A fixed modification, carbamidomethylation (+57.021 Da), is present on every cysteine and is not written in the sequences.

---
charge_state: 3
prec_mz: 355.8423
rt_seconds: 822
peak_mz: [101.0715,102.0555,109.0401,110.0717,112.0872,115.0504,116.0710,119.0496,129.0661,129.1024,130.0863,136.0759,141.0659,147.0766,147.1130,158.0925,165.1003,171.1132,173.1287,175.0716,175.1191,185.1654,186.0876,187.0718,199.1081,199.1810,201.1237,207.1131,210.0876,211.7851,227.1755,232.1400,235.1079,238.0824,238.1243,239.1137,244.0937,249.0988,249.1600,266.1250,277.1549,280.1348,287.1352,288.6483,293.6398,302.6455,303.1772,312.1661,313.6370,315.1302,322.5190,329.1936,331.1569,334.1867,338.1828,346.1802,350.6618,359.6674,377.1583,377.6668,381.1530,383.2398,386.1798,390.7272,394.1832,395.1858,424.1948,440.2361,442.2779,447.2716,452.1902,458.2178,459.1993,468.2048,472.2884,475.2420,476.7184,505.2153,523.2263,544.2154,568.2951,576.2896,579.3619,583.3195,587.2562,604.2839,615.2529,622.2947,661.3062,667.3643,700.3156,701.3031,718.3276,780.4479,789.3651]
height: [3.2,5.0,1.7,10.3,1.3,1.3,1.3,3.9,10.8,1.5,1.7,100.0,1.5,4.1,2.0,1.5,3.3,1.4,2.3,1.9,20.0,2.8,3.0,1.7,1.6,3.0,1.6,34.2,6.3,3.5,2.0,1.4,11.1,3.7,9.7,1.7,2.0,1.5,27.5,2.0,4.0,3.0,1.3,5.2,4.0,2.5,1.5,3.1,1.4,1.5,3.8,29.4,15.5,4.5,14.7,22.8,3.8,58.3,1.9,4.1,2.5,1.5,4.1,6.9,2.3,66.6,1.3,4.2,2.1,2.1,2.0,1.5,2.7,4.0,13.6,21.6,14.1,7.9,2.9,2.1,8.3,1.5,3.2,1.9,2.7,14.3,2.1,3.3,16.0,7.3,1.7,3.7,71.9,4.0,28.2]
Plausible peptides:
* IYAGGEHYR, 99%
Modified residues: none
Error: +1.1 ppm
Matched intensity: 73%
Bonds covered: 8 of 8
Protein's organism: Homo sapiens
Order not fixed by the main ion series: none
Ions assigned: y1 175.1191 | y2 338.1828 | y3 475.2420 | y3++ 238.1243 | y4 604.2839 | y4++ 302.6455 | y5 661.3062 | y5++ 331.1569 | y6 718.3276 | y6++ 359.6674 | y7 789.3651 | y7++ 395.1858 | y8++ 476.7184 | b2 277.1549 | y1-NH3 158.0925 | y3-NH3 458.2178 | y4-NH3 587.2562 | y4-H2O++ 293.6398 | y6-H2O 700.3156 | y6-NH3 701.3031 | y6-H2O++ 350.6618 | y7-H2O++ 386.1798 | y8-NH3++ 468.2048 | a2 249.1600 | internal AG-CO 101.0715 | internal GG 115.0504 | internal AG 129.0661 | internal AGG 186.0876 | internal GE 187.0718 | internal YA-CO 207.1131 | internal YA 235.1079 | internal GGE 244.0937 | internal AGGE 315.1302 | internal GGEH 381.1530 | imm. E 102.0555 | imm. H 110.0717 | imm. R-NH3 112.0872 | imm. Y 136.0759

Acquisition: The sample analysed here came from Homo sapiens. Conditions of this sample: strain: U2OS; material: cells; method: Q Exactive HF. Digestion of the proteins employed trypsin. The peptide ions were fragmented by HCD.